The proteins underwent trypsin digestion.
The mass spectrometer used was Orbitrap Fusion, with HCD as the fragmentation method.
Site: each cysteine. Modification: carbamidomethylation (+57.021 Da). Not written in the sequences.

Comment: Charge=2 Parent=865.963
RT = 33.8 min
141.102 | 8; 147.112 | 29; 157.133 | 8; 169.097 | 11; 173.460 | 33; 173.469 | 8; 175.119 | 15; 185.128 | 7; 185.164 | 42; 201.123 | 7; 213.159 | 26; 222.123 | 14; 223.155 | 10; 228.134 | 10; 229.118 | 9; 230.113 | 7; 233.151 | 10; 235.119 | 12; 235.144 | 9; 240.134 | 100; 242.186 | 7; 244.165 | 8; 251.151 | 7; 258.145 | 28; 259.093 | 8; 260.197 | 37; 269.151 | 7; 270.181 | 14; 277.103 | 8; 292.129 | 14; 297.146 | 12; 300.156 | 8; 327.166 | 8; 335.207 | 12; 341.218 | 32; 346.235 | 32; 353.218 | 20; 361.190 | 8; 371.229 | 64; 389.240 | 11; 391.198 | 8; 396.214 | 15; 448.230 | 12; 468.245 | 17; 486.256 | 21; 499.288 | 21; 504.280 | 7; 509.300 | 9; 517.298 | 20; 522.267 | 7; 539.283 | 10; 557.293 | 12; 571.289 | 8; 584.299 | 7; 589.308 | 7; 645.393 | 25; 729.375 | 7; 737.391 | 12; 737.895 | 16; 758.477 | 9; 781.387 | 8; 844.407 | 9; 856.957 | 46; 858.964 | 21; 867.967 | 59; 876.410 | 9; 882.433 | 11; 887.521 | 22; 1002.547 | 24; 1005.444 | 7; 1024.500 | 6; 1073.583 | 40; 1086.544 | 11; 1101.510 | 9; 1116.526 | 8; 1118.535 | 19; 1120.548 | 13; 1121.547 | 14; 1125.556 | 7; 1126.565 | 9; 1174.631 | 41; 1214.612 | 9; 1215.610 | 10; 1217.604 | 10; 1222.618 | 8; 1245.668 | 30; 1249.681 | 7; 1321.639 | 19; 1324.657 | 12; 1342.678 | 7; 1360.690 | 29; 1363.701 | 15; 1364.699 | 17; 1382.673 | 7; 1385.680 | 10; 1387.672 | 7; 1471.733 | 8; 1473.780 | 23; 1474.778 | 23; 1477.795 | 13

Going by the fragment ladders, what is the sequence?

Neutral mass 1729.911 Da (precursor m/z 865.963, 2+).

y ions in order from the C-terminus, measured from water plus a proton (19.018):
y1 147.112: +128.094 = K
y2 260.197: +113.085 = L/I
y3 389.240: +129.043 = E
y4 517.298: +128.058 = Q
y5 645.393: +128.095 = K
y6 758.477: +113.084 = L/I
y7 887.521: +129.044 = E
y8 1002.547: +115.026 = D
y9 1073.583: +71.036 = A
y10 1174.631: +101.048 = T
y11 1245.668: +71.037 = A
y12 1360.690: +115.022 = D
y13 1473.780: +113.090 = L/I
From the last y ion up to MH+: 257.14 = a gap (could be E + K, or R + T, in either order)

b series read N-terminus first; origin at a proton (1.007):
b2 258.145: +257.138 = a gap (could be E + K, or R + T, in either order)
b3 371.229: +113.084 = L/I
b4 486.256: +115.027 = D
b5 557.293: +71.037 = A
b7 729.375: +172.082 = a gap (could be A + T, in either order)
b8 844.407: +115.032 = D
b(n) 1342.678: +498.271 = residues not identified by this step
b(n) 1471.733: +129.055 = E
How far from the last b ion to MH+ minus water? 241.18 = a gap (could be K + L/I, in either order)

These singly charged ions give only part of the sequence: <257.138>LDATADELKQELK. L is written for L/I.

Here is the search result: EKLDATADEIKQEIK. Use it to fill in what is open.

Gap 257.138 -> EK (257.138)
Whole peptide: calculated 1729.910 Da, measured 1729.911.

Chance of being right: 99%
Peaks accounted for: 147.112 = y_1; 201.123 = internal-LD-28; 229.118 = internal-LD; 240.134 = b_2-18; 242.186 = y_2-18; 258.145 = b_2; 260.197 = y_2; 300.156 = internal-LDA; 353.218 = b_3-18; 371.229 = b_3; 389.240 = y_3; 468.245 = b_4-18; 486.256 = b_4; 499.288 = y_4-18; 517.298 = y_4; 539.283 = b_5-18; 557.293 = b_5; 645.393 = y_5; 729.375 = b_7; 737.391 = y_13^2+; 737.895 = y_13^2+ isotope; 758.477 = y_6; 844.407 = b_8; 856.957 = precursor-18^2+; 887.521 = y_7; 1002.547 = y_8; 1073.583 = y_9; 1174.631 = y_10; 1245.668 = y_11; 1342.678 = b_12; 1360.690 = y_12; 1471.733 = b_13; 1473.780 = y_13; 1474.778 = y_13 isotope